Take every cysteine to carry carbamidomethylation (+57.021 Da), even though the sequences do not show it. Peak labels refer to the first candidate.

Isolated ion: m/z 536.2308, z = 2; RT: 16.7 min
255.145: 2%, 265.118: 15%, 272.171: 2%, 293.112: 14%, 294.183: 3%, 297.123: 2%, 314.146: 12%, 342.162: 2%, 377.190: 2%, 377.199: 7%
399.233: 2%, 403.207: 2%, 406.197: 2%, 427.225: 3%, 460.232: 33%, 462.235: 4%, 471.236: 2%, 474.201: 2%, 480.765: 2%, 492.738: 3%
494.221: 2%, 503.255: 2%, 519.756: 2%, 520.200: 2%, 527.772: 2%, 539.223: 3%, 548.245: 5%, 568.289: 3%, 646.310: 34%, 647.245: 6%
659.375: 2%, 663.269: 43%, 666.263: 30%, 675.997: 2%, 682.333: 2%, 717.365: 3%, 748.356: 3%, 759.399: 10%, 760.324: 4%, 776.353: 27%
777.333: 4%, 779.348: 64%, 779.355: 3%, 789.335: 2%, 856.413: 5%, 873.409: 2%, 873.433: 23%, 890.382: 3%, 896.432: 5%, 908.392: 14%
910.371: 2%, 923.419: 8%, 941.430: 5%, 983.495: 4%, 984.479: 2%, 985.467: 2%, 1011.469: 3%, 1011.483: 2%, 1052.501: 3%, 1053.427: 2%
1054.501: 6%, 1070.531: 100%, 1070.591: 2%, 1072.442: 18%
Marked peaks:
377.199 → y3 +AMR
666.263 → y5 +EC
779.355 → y6 +L
908.392 → y7 +E
293.112 → b2 +YE
406.197 → b3 +L
520.200 → y4-NH3
890.382 → y7-H2O
265.118 → a2
Likeliest peptide: YELECAMR
Assignment confidence: 95%
Could also be: -
Modified residues: only the fixed ones; Formula: C44H70N12O15S2; Precursor mass error: -5.1 ppm; Intensity explained: 15%; Backbone bonds with an ion: 4 of 7; Taxon: Akkermansia muciniphila; Specificity: one end was not made by the enzyme; Order not fixed by the main ion series: E4-C5, A6-R8

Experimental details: Sample origin: Akkermansia muciniphila ATCC BAA-835. Sample details: strain: ATCC BAA-835; treatment: monoculture; medium: BHI base medium; material: cell pellet; time: 24 h. Protein digestion was performed with trypsin. Acquisition instrument: timsTOF Pro.